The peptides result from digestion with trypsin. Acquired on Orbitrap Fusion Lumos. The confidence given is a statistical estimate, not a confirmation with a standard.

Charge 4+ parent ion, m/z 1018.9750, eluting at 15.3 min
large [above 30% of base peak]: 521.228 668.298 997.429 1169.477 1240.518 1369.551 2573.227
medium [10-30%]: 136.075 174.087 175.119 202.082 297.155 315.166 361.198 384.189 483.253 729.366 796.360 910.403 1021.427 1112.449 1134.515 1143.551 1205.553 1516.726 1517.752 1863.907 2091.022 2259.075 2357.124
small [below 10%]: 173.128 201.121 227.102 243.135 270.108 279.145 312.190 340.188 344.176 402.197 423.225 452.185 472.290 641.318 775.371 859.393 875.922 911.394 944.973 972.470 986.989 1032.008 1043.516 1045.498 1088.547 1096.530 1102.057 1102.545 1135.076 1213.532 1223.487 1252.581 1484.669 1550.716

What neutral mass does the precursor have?
4071.871 Da. Working: subtract the proton mass 1.00728 from the m/z, then multiply by 4.

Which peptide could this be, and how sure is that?
1) NSISVLDYPHC(cam)VVHELPELTAESLEAGDSNQFC(cam)WR [99%]

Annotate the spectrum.
136.08 [Imm-Y], 173.13 [internal-SI-CO], 174.09 [a2], 175.12 [y1], 201.12 [internal-SI], 202.08 [b2], 227.10 [internal-PE], 243.14 [internal-EL], 297.16 [b3-H2O], 315.17 [b3], 340.19 [internal-ELP], 344.18 [y2-NH3], 361.20 [y2], 384.19 [b4-H2O], 402.20 [b4], 483.25 [b5-H2O], 521.23 [y3], 641.32 [internal-PELTAE], 668.30 [y4], 729.37 [b7], 796.36 [y5], 875.92 [b15++], 910.40 [y6], 972.47 [b9-NH3], 997.43 [y7], 1045.50 [b18++], 1102.06 [b19++], 1112.45 [y8], 1143.55 [b20-H2O++], 1169.48 [y9], 1223.49 [y10-NH3], 1240.52 [y10], 1369.55 [y11], 1863.91 [b16], 2357.12 [b21-H2O], 2573.23 [b23-H2O]

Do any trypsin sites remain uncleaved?
Count: 0.

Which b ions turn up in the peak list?
b2, b3, b4, b7, b15, b16, b18 and b19.